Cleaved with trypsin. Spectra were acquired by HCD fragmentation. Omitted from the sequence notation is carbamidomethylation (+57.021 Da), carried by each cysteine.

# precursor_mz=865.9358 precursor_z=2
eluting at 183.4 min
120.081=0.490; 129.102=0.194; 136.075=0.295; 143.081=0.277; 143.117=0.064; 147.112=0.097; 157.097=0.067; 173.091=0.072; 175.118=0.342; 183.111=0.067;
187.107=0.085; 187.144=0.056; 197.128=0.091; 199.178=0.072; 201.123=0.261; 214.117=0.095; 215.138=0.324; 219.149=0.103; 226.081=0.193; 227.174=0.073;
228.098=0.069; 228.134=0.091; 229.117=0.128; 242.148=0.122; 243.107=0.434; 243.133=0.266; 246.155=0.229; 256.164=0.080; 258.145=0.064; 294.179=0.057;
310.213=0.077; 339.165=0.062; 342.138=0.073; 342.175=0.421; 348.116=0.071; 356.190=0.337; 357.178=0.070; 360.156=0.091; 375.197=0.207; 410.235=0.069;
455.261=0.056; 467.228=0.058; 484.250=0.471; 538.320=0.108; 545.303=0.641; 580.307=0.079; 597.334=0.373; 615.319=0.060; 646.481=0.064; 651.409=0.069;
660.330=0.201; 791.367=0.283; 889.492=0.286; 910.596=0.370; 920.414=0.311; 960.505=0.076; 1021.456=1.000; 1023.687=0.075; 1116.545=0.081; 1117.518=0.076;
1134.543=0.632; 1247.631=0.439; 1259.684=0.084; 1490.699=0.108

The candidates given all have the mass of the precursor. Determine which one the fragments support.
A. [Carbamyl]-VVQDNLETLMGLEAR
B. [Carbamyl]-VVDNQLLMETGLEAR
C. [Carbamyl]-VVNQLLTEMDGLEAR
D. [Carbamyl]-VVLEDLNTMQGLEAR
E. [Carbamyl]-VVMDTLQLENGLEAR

Choose C, [Carbamyl]-VVNQLLTEMDGLEAR.

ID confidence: very high, 99%
Fragment ions:
143.081,b1
175.118,y1
187.144,internal-LT-CO
197.128,internal-LT-H2O
199.178,internal-LL-CO
214.117,internal-VN
215.138,internal-LT
227.174,internal-LL
242.148,b2
243.107,internal-NQ
243.133,internal-LE
246.155,y2
339.165,b3-NH3
342.175,internal-VNQ
356.190,b3
375.197,y3
455.261,internal-VNQL
467.228,b4-NH3
484.250,b4
545.303,y5
580.307,b5-NH3
597.334,b5
615.319,y11-H2O^2+
660.330,y6
791.367,y7
920.414,y8
1021.456,y9
1116.545,y10-H2O
1117.518,y10-NH3
1134.543,y10
1247.631,y11